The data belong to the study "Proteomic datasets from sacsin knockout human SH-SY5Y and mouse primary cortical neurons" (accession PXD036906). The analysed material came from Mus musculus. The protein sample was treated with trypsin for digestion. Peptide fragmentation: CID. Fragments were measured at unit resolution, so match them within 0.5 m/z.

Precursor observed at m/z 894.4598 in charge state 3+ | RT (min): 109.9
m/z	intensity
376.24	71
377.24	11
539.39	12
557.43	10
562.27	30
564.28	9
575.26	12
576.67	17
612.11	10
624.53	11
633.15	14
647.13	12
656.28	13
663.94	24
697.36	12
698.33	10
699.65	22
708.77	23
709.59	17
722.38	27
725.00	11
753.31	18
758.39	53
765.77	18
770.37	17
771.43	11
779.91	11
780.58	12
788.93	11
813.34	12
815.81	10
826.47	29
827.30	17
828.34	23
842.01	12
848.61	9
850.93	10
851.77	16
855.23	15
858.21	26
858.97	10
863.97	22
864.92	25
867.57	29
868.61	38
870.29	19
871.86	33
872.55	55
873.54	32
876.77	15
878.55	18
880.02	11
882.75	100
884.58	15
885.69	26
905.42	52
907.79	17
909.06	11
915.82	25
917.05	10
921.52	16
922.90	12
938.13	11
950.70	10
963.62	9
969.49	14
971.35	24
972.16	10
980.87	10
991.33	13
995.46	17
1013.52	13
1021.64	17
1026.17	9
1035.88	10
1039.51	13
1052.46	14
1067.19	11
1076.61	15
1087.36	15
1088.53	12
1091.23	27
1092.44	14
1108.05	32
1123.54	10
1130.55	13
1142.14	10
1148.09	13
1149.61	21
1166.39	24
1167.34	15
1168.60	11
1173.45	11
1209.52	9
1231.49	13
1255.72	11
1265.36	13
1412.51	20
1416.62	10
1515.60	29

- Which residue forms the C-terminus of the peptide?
  Lysine, i.e. K.

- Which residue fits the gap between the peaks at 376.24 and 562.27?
  The spacing comes out at 186.03. That corresponds to tryptophan (W), residue mass 186.08.

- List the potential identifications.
  [TMT6plex]-LTIVDTPGFGDAVNNSEC[Carbamidomethyl]WK[TMT6plex] 0.99

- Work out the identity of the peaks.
  y1	376.24
y1 iso1	377.24
b3	557.43
y2	562.27
b4	656.28
b12(2+)	708.77
y3	722.38
b13(2+)	758.39
y12(2+)	828.34
b6 or b15(2+)	872.55
y14(2+)	905.42
b16(2+)	915.82
b7	969.49
y16(2+)	1013.52
y6	1052.46
y7	1166.39
y7 iso1	1167.34
y8	1265.36
b12	1416.62